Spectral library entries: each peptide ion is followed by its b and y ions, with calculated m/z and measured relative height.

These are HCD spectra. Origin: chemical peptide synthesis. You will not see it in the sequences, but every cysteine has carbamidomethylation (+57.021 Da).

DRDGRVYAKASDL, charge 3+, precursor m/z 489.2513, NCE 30
132.102: 40 (y1+), 247.129: 30 (y2+), 300.646: 10 (b5++), 387.162: 70 (b3+), 467.230: 20 (b8++), 531.278: 60 (b9++)
540.296: 80 (y10++), 566.797: 40 (b10++), 597.809: 10 (y11++), 610.313: 50 (b11++), 667.826: 100 (b12++)

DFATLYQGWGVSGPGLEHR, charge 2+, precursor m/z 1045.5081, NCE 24
175.119: 20 (y1+), 312.178: 20 (y2+), 435.187: 20 (b4+), 441.220: 20 (y3+), 765.400: 40 (y7+), 852.432: 60 (y8+)
878.942: 20 (y16++), 914.460: 40 (y17++), 1008.522: 80 (y10+), 1194.601: 40 (y11+), 1251.623: 100 (y12+), 1379.682: 40 (y13+)
1542.745: 60 (y14+)

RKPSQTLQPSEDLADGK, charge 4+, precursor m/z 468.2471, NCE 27
147.113: 5 (y1+), 204.134: 30 (y2+), 252.145: 4 (y5++), 271.164: 1 (b7+++), 285.203: 1 (b2+), 299.177: 2 (b5++)
309.658: 1 (y6++), 313.851: 11 (b8+++), 319.161: 16 (y3+), 349.701: 8 (b6++), 375.212: 12 (b10+++), 390.198: 37 (y4+)
406.243: 37 (b7++), 418.226: 2 (b11+++), 466.222: 39 (y9++), 470.272: 100 (b8++), 503.282: 22 (y5+), 562.315: 8 (b10++)
597.347: 4 (b5+), 618.309: 52 (y6+), 626.836: 3 (b11++), 684.349: 21 (b12++), 698.394: 2 (b6+), 747.352: 51 (y7+)
811.478: 5 (b7+), 834.384: 17 (y8+), 931.437: 17 (y9+), 939.537: 8 (b8+)

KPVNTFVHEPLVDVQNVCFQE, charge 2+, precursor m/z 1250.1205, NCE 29
226.155: 8 (b2+), 276.119: 28 (y2+), 325.223: 14 (b3+), 423.187: 19 (y3+), 575.306: 5 (b10++), 583.218: 51 (y4+)
631.848: 6 (b11++), 681.382: 10 (b12++), 682.286: 10 (y5+), 687.382: 18 (b6+), 738.896: 33 (b13++), 786.451: 35 (b7+)
788.430: 28 (b14++), 796.329: 8 (y6+), 852.459: 40 (b15++), 909.481: 95 (b16++), 923.510: 33 (b8+), 959.015: 100 (b17++)
1023.456: 6 (y8+), 1039.030: 57 (b18++), 1052.552: 98 (b9+), 1112.565: 52 (b19++), 1149.605: 5 (b10+), 1176.594: 76 (b20++)
1186.073: 18 (y20++), 1262.689: 13 (b11+), 1361.758: 19 (b12+), 1447.689: 14 (y12+), 1476.785: 14 (b13+), 1575.853: 5 (b14+)

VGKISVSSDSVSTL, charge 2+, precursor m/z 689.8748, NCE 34
132.102: 31 (y1+), 157.097: 4 (b2+), 233.150: 100 (y2+), 285.192: 27 (b3+), 320.182: 17 (y3+), 379.724: 1 (b8++)
398.276: 47 (b4+), 437.237: 13 (b9++), 480.753: 15 (b10++), 485.308: 28 (b5+), 573.804: 2 (b12++), 584.377: 37 (b6+)
624.328: 2 (b13++), 671.409: 15 (b7+), 758.441: 6 (b8+), 873.468: 20 (b9+), 960.500: 35 (b10+), 1059.568: 13 (b11+)
1146.600: 8 (b12+)

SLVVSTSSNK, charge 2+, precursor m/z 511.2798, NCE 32
147.113: 20 (y1+), 201.123: 100 (b2+), 261.156: 8 (y2+), 300.192: 34 (b3+), 348.188: 6 (y3+), 399.260: 3 (b4+)
411.222: 3 (y8++), 435.220: 11 (y4+), 536.267: 16 (y5+), 623.299: 82 (y6+), 722.368: 91 (y7+), 821.436: 64 (y8+)

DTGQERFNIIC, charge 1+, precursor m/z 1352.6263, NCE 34
179.048: 3 (y1+), 217.082: 4 (b2+), 292.133: 6 (y2+), 402.162: 8 (b4+), 519.260: 1 (y4+), 531.205: 10 (b5+)
666.328: 1 (y5+), 687.306: 22 (b6+), 822.429: 31 (y6+), 834.374: 6 (b7+), 948.417: 10 (b8+), 951.472: 4 (y7+)
1061.501: 15 (b9+), 1079.530: 3 (y8+), 1136.552: 7 (y9+), 1174.585: 35 (b10+), 1237.599: 100 (y10+)

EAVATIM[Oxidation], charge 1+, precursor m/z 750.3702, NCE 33
166.053: 100 (y1+), 201.087: 26 (b2+), 279.137: 65 (y2+), 300.155: 29 (b3+), 371.193: 13 (b4+), 380.185: 15 (y3+)
451.222: 10 (y4+), 472.240: 9 (b5+)